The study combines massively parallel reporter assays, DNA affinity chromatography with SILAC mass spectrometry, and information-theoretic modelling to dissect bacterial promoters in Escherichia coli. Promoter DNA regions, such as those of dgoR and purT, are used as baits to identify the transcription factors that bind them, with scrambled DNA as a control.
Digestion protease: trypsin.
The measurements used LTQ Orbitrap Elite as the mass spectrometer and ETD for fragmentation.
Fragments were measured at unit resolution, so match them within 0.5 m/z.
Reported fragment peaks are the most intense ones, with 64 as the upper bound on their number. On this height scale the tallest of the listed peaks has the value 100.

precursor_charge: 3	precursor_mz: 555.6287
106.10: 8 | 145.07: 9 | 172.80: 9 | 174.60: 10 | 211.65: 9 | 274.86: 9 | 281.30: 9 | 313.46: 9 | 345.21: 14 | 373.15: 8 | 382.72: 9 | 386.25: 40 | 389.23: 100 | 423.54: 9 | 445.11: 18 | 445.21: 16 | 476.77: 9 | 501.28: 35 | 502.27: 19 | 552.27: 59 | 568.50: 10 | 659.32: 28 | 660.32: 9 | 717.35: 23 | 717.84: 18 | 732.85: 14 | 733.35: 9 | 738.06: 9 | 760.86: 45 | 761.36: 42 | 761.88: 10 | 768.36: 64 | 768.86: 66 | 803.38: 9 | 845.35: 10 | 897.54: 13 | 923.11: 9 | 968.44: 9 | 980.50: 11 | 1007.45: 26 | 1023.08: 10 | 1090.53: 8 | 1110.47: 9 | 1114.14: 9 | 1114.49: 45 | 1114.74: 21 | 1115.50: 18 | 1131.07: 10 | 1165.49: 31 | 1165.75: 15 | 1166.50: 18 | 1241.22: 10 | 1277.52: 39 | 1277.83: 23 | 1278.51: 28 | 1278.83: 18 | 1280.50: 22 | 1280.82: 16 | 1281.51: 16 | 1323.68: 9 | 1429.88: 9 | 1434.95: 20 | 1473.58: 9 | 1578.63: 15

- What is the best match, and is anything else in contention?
    QSRYRLGETGDAIAK (prob. 0.99)

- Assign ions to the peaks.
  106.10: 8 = ? | 145.07: 9 = ? | 172.80: 9 = ? | 174.60: 10 = ? | 211.65: 9 = ? | 274.86: 9 = ? | 281.30: 9 = ? | 313.46: 9 = ? | 345.21: 14 = ? | 373.15: 8 = ? | 382.72: 9 = ? | 386.25: 40 = z4 | 389.23: 100 = c3 | 423.54: 9 = z9^2 | 445.11: 18 = ? | 445.21: 16 = ? | 476.77: 9 = ? | 501.28: 35 = z5 | 502.27: 19 = ? | 552.27: 59 = c4 | 568.50: 10 = ? | 659.32: 28 = z7 | 660.32: 9 = ? | 717.35: 23 = z13^2 | 717.84: 18 = ? | 732.85: 14 = c13^2 | 733.35: 9 = ? | 738.06: 9 = ? | 760.86: 45 = z14^2 | 761.36: 42 = ? | 761.88: 10 = ? | 768.36: 64 = c14^2 | 768.86: 66 = ? | 803.38: 9 = ? | 845.35: 10 = z9 | 897.54: 13 = ? | 923.11: 9 = ? | 968.44: 9 = ? | 980.50: 11 = ? | 1007.45: 26 = c8 | 1023.08: 10 = ? | 1090.53: 8 = ? | 1110.47: 9 = ? | 1114.14: 9 = ? | 1114.49: 45 = z11 | 1114.74: 21 = ? | 1115.50: 18 = ? | 1131.07: 10 = ? | 1165.49: 31 = c10 | 1165.75: 15 = ? | 1166.50: 18 = ? | 1241.22: 10 = ? | 1277.52: 39 = z12 | 1277.83: 23 = ? | 1278.51: 28 = ? | 1278.83: 18 = ? | 1280.50: 22 = c11 | 1280.82: 16 = ? | 1281.51: 16 = ? | 1323.68: 9 = ? | 1429.88: 9 = ? | 1434.95: 20 = ? | 1473.58: 9 = ? | 1578.63: 15 = ?

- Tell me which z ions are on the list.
  z4, z5, z7, z9, z11, z12, z13 and z14.

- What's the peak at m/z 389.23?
  Peak at m/z 389.23, assigned c3: the first 3 residues (QSR), charge 1+.

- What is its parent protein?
  Uncharacterized protein YqjD (yqjD, P64583), residues 49 to 63.